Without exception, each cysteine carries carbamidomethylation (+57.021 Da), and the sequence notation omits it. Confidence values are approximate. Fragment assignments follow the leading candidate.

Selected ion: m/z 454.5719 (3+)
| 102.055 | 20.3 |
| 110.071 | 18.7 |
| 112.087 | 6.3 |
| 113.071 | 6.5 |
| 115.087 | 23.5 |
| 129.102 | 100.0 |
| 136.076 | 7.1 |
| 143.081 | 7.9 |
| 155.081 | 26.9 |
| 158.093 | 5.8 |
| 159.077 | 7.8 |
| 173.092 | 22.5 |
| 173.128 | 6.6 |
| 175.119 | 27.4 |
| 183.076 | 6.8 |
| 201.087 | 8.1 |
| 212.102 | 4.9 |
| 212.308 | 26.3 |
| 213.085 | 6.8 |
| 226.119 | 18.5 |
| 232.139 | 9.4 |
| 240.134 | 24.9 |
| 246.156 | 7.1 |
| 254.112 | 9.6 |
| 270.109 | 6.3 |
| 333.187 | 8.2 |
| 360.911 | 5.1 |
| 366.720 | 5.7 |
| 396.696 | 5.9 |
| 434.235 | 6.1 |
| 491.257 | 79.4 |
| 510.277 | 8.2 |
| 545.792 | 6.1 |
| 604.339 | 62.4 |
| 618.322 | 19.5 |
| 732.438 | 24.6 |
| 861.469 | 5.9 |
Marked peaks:
175.119,y1 +R
232.139,y2 +G
333.187,y3 +T
434.235,y4 +T
491.257,y5 +G
604.339,y6 +I
732.438,y7 +K
366.720,y7^2
861.469,y8 +E
510.277,y10^2 +GT
545.792,y11^2 +A
201.087,b2 +EA
158.093,y1-NH3
183.076,b2-H2O
254.112,b3-H2O
102.055,a1
173.092,a2
115.087,internal AA-CO
143.081,internal AA
159.077,internal GT
112.087,R-NH3 immonium
Interpretation: EAAAGTEKIGTTGR - confident, 99%
Elemental formula: C55H96N18O22
Matched intensity: 55%
Cleavages seen: 11 of 13
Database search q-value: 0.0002
Measured neutral mass: 1360.694 Da

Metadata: The sample was sourced from Hyphomicrobium sp. MC8b. The protein sample was treated with trypsin for digestion. Instrument: Q Exactive HF.